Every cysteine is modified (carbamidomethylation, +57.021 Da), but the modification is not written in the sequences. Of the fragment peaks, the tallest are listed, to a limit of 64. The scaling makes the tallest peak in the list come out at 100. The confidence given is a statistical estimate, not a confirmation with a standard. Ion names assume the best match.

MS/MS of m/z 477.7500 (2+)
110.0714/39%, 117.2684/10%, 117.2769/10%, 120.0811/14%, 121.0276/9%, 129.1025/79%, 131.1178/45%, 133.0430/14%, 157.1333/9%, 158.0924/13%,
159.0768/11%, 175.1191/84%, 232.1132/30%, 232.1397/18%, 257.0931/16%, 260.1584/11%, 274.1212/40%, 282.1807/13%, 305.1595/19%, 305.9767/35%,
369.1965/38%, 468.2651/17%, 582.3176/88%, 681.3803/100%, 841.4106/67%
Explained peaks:
imm. H 110.07
imm. C(cam) 133.04
y1-NH3 158.09
y1 175.12
y2 232.14
b2 274.12
y3 369.20
y4 468.27
y5 582.32
y6 681.38
y7 841.41
First choice: ICVNVHGR (0.99)
Precursor error: -1.1 ppm
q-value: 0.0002
From protein: Kinesin-like protein KIF13B (KIF13B, Q9NQT8)
Protein positions: 1271-1278
Observed mass: 953.485 Da
Residues whose order the peaks leave open: none

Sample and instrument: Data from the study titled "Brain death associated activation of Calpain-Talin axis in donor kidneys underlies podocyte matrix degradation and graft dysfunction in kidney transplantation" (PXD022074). The analysed material came from Homo sapiens. Sample conditions: run type: fraction series; material: kidney cortex biopsy, pooled; fraction: gel slice 04. Cleaved with trypsin. Source instrument: Q Exactive HF.